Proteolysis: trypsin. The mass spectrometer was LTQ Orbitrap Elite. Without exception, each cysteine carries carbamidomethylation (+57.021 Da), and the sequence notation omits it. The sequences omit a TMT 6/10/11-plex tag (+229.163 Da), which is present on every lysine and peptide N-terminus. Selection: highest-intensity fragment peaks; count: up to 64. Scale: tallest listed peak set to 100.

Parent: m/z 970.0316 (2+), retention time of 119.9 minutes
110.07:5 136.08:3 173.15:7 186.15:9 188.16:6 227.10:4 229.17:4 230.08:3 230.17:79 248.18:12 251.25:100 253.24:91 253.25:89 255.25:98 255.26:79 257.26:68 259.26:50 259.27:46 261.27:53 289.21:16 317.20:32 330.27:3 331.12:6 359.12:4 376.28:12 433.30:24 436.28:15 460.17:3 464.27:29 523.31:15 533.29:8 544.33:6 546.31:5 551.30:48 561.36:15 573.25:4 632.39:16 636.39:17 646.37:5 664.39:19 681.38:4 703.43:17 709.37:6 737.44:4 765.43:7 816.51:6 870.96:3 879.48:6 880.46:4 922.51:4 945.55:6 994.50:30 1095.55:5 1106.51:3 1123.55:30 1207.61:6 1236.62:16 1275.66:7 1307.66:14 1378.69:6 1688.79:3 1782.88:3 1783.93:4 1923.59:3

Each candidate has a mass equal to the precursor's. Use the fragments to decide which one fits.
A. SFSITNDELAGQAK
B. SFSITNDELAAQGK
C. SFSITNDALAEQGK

Answer: B

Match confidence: 0.99
Matched peaks: 376.28 = y1; 433.30 = y2; 561.36 = y3; 632.39 = y4; 703.43 = y5; 816.51 = y6; 945.55 = y7; 1275.66 = y10; 317.20 = b1; 464.27 = b2; 551.30 = b3; 664.39 = b4; 765.43 = b5; 879.48 = b6; 994.50 = b7; 1123.55 = b8; 1236.62 = b9; 1307.66 = b10; 1378.69 = b11; 544.33 = y3-NH3; 533.29 = b3-H2O; 646.37 = b4-H2O; 289.21 = a1; 436.28 = a2; 523.31 = a3; 636.39 = a4; 737.44 = a5; 1095.55 = a8; 331.12 = int. TND; 359.12 = int. NDE; 460.17 = int. TNDE; 230.17 = whole tag